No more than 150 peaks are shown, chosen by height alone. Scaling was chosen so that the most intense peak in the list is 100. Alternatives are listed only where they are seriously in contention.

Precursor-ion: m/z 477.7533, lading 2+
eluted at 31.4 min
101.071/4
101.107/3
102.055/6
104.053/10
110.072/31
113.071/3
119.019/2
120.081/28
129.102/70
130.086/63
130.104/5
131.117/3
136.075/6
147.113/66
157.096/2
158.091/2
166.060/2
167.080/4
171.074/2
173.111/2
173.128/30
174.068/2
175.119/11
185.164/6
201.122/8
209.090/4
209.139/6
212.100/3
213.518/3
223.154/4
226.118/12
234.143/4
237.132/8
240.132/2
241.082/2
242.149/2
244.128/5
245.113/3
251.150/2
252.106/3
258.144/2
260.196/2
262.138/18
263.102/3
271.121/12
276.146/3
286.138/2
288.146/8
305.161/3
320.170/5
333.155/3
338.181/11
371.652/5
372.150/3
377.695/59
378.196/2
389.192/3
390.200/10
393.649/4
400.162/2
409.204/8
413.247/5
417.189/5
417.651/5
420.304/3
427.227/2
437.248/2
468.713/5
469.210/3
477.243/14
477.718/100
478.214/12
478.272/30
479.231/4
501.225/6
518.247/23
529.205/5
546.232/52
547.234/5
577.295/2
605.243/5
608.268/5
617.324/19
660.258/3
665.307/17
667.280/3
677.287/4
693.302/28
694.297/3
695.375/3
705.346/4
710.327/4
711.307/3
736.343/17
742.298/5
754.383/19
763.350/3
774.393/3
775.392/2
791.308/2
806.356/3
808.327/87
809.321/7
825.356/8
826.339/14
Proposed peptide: TVHVQGGEK
Est. probability: 99%
Precursor mass error: -1.0 ppm; Bonds covered: 6 of 8; Species: Mus musculus; Peptide ends: one end was not made by the enzyme
Identified fragments:
  129.10 y1-H2O
  147.11 y1
  130.09 y1-NH3
  377.70 y7++
  110.07 imm(H)
  173.13 a2
  518.25 y5
  754.38 y7
  617.32 y6
  338.18 b3
  390.20 y4
  201.12 b2
  102.06 imm(E)
  501.23 y5-NH3
  130.10 y1-H2O M+1
  320.17 b3-H2O
  101.07 imm(Q)
  372.15 int QGGE
  101.11 imm(K)
  437.25 b4
  427.23 y8++
  258.14 y2-H2O
  378.20 y7++ M+1

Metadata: The biological source of the sample is Mus musculus. For digestion, trypsin was used.